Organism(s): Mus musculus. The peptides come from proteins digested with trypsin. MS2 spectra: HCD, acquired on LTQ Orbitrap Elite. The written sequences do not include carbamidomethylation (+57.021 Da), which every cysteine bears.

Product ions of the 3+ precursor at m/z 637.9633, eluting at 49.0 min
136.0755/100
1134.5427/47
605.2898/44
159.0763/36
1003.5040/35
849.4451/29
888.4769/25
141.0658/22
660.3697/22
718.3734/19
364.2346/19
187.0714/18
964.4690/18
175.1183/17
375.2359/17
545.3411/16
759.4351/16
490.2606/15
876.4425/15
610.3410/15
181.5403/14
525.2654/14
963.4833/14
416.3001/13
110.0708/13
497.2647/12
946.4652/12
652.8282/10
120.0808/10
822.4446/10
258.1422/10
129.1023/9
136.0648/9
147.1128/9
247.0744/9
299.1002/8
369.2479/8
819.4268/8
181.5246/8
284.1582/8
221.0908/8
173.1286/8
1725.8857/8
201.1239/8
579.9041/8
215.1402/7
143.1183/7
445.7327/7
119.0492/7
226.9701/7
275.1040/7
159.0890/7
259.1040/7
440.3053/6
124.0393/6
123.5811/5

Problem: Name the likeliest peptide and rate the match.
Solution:
  GEYGNSGIMDEVDELRK 99%

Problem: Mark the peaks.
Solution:
136.08  imm(Y)
1134.54  y9
159.08  a2
1003.50  y8
888.48  y7
660.37  y5
187.07  b2
545.34  y4
759.44  y6
416.30  y3
652.83  y11²⁺
258.14  int. SGI
129.10  y1-H2O
147.11  y1
259.10  int. GNS
Probably mixed in: ILHIEGGEVSGTIDDSIR, charge 3, m/z 637.67; its peaks: y1 175.12, b3 364.23, y3 375.24, y4 490.26, y5 605.29, y6 718.37, b8 849.45, y8 876.44